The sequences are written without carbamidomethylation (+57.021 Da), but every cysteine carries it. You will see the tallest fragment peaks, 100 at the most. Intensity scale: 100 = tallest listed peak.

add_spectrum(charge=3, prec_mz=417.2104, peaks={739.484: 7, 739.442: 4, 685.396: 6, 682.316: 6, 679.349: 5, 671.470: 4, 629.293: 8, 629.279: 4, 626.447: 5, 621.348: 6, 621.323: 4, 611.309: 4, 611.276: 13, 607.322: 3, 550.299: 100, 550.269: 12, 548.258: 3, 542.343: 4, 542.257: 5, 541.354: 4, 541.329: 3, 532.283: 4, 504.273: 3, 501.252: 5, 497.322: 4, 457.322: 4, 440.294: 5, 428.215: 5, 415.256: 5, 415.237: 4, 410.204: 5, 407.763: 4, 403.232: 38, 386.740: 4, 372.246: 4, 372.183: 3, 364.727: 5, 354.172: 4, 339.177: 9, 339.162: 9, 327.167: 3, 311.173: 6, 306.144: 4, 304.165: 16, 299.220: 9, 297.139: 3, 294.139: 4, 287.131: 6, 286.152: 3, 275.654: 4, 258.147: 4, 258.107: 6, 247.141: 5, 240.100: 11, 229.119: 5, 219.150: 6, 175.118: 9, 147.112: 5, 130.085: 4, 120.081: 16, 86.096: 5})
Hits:
* EQVANSAFVER (very strong)
Modifications: none
Mass error: -0.4 ppm
Explained intensity: 59%
Bonds covered: 8 of 10
Neutral mass: 1248.609 Da
Order not shown by the fragments: E1-Q2, V3-A4
Fragment matches: 550.299 y(4) | 403.232 y(3) | 304.165 y(2) | 120.081 immonium F | 611.276 b(6)-H2O | 240.100 b(2)-H2O | 339.162 b(3)-H2O | 175.118 y(1) | 629.293 b(6) | 258.107 b(2) | 311.173 y(5)(2+) | 287.131 y(2)-NH3 | 682.316 b(7)-H2O | 410.204 b(4)-H2O | 428.215 b(4) | 229.119 int VE | 542.257 b(5) | 306.144 int SAF | 275.654 y(4)(2+) | 532.283 y(4)-H2O | 286.152 y(2)-H2O

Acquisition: The biological source of the sample is Homo sapiens. Tryptic digest of 4 µg cell lysate injected directly onto a 2 m, 100 µm i.d. monolithic silica C18 capillary column; 8 h gradient at 500 nL/min; TripleTOF 5600; triplicate measurements. The digest was prepared with trypsin. The experiment used TripleTOF 5600 as its mass spectrometer.